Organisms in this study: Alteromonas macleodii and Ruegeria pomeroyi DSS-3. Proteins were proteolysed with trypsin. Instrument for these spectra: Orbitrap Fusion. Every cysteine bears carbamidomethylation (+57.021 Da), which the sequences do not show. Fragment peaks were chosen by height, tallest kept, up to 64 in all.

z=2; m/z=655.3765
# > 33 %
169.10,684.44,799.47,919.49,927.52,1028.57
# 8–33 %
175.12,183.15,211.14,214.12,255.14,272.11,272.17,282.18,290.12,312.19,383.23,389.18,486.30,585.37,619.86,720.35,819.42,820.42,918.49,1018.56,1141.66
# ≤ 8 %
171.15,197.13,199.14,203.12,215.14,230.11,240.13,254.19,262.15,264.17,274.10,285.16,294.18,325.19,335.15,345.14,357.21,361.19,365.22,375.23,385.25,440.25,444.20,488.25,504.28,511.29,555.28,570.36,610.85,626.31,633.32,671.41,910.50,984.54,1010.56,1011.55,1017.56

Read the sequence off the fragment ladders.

A precursor at m/z 655.3765 with charge 2+ means a neutral mass of 1308.738 Da.

y fragments, read from the C-terminus, starting with one water and one proton (19.018):
y1 175.12: +156.10 = R
y2 272.17: +97.05 = P
y3 385.25: +113.08 = L/I
y4 486.30: +101.05 = T
y5 585.37: +99.07 = V
y6 684.44: +99.07 = V
y7 799.47: +115.03 = D
y8 927.52: +128.05 = Q
y9 1028.57: +101.05 = T
y10 1141.66: +113.09 = L/I
The gap from the last y ion to the whole peptide (MH+) is 168.09, which corresponds to possibly A + P

b ions: N-terminus first, starting mass one proton (1.007):
b2 169.10: +168.09 = possibly A + P
b3 282.18: +113.08 = L/I
b4 383.23: +101.05 = T
b5 511.29: +128.06 = Q
b6 626.31: +115.02 = D

That gives <168.09>LTQDVVTLPR; these steps do not settle the rest. L = Leu or Ile.

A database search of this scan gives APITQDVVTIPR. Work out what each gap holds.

The gap of 168.09 is AP, calculated 168.090.
The whole peptide comes to 1308.740 Da, against 1308.738 measured.

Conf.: confident, 99%
Fragment matches:
  169.10 b2
  171.15 int(VV-CO)
  175.12 y1
  183.15 int(PI-CO)
  197.13 int(IT-H2O)
  199.14 int(VV)
  211.14 int(PI)
  215.14 int(IT)
  230.11 int(TQ)
  254.19 a3
  255.14 y2-NH3
  264.17 b3-H2O
  272.17 y2
  282.18 b3
  294.18 int(PIT-H2O)
  312.19 int(PIT)
  345.14 int(TQD)
  365.22 b4-H2O
  383.23 b4
  385.25 y3
  440.25 int(PITQ)
  444.20 int(TQDV)
  486.30 y4
  511.29 b5
  555.28 int(PITQD)
  585.37 y5
  610.85 y11-H2O 2+
  619.86 y11 2+
  626.31 b6
  684.44 y6
  799.47 y7
  910.50 y8-NH3
  927.52 y8
  1010.56 y9-H2O
  1011.55 y9-NH3
  1028.57 y9
  1141.66 y10
Apparently also in the isolation window: ASMVVVSEELSR, charge 2, m/z 653.84; its peaks: y2 262.15, b3 290.12, y3 375.23, b4 389.18, b5 488.25, y4 504.28, y5 633.32, y6 720.35, y7 819.42, y8 918.49, y9 1017.56